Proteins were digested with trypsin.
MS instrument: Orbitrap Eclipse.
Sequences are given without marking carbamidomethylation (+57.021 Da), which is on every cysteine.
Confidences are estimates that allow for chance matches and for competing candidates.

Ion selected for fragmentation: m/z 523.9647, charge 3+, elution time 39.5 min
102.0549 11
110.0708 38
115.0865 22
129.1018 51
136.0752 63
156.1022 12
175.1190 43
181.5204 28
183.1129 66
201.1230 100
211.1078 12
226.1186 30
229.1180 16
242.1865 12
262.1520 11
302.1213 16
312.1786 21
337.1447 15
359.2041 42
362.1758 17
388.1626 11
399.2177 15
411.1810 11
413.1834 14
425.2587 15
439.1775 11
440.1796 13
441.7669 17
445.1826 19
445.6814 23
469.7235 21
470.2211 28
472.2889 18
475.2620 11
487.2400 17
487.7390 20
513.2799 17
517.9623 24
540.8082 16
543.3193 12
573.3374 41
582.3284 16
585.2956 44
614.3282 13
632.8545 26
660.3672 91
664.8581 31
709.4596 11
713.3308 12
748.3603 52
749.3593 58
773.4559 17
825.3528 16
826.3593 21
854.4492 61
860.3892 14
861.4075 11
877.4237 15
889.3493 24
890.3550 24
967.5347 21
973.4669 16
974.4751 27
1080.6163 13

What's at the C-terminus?
Arginine (R).

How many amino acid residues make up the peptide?
Length: 14 residues.

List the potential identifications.
KLTM[Oxidation]LLGHSTLPSR
Probability: 0.99

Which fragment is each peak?
immonium H (110.0708); y1 (175.1190); b2 (242.1865); y2 (262.1520); y3 (359.2041); internal-LTM[Oxidation] (362.1758); y7 2+ (399.2177); y4 (472.2889); y9-H2O 2+ (475.2620); precursor-H2O 3+ (517.9623); y10 2+ (540.8082); y5 (573.3374); y11-CH4SO 2+ (582.3284); y11 2+ (614.3282); y12-CH4SO 2+ (632.8545); y6 (660.3672); y12 2+ (664.8581); b7-CH4SO (709.4596); b7 (773.4559); y8 (854.4492); y9 (967.5347); y10 (1080.6163)

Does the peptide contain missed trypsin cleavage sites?
The sequence shows 1: after K1.

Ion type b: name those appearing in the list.
b2 and b7.